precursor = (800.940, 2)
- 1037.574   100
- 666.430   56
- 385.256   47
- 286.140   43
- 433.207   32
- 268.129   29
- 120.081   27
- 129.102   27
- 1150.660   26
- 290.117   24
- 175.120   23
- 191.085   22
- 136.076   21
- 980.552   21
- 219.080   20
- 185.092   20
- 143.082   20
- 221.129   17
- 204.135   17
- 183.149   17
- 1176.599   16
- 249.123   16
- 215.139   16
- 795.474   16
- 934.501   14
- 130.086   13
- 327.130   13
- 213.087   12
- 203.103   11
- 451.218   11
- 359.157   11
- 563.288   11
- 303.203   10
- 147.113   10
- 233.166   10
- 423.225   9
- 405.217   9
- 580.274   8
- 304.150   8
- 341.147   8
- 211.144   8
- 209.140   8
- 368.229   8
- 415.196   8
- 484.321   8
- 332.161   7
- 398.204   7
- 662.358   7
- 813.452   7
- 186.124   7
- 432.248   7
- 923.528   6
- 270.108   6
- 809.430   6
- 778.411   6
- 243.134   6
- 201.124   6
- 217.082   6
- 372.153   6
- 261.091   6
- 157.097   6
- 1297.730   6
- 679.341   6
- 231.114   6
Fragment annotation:
m/z 175.120: y1
m/z 385.256: y3
m/z 666.430: y6
m/z 795.474: y7
m/z 923.528: y8
m/z 980.552: y9
m/z 1037.574: y10
m/z 1150.660: y11
m/z 1297.730: y12
m/z 203.103: b2
m/z 304.150: b3
m/z 451.218: b4
m/z 368.229: y3-NH3
m/z 185.092: b2-H2O
m/z 286.140: b3-H2O
m/z 433.207: b4-H2O
m/z 423.225: a4
m/z 183.149: int LP-CO
m/z 211.144: int LP
m/z 221.129: int TF-CO
m/z 231.114: int TF-H2O
m/z 249.123: int TF
m/z 372.153: int GGQE
m/z 120.081: F immonium
Suggested sequence: TTTFIGGQEPALPLR (firm, 99%)
Formula: C72H117N19O22
Share of listed intensity explained: 54%
Bonds covered: 10 of 14
Protein's organism: Mus musculus
Observed mass: 1599.865 Da
Specificity: one end was not made by the enzyme

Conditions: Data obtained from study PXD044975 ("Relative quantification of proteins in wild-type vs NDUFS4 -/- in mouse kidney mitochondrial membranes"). The sample derives from Mus musculus. Experimental condition: material: kidney mitochondrial membranes; genotype: wild type; health: healthy; time: age 4-5 weeks. Proteins were subjected to digestion with trypsin. The mass spectrometer used was Q Exactive HF, with HCD as the fragmentation method.